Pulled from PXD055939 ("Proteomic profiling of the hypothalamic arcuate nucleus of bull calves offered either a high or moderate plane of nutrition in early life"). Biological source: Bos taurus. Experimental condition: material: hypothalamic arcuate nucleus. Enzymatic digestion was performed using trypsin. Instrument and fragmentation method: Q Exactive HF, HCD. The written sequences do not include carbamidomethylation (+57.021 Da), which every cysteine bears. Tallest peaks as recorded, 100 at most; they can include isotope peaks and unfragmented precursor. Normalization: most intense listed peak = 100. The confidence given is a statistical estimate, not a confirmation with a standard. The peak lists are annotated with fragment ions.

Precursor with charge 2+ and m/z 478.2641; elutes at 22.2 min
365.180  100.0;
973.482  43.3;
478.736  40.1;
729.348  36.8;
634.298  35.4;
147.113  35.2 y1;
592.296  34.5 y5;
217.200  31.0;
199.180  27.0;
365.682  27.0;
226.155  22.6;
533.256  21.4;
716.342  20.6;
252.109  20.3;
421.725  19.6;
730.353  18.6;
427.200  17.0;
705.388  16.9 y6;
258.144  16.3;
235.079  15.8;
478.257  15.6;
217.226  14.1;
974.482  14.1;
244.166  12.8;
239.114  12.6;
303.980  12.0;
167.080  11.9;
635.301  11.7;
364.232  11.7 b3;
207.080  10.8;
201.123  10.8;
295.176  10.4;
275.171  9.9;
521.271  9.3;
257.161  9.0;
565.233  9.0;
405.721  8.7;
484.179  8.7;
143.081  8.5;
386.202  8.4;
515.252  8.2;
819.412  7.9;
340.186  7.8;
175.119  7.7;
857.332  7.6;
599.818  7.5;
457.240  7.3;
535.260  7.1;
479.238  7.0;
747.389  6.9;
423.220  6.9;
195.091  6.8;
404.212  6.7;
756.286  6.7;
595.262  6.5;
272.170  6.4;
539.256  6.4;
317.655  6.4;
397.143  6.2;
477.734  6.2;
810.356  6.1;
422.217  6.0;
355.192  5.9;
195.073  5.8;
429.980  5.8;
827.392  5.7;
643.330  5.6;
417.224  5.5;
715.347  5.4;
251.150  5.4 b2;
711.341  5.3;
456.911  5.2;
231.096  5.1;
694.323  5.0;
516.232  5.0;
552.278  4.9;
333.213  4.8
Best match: HILSDKDK - 75%; else other - 25%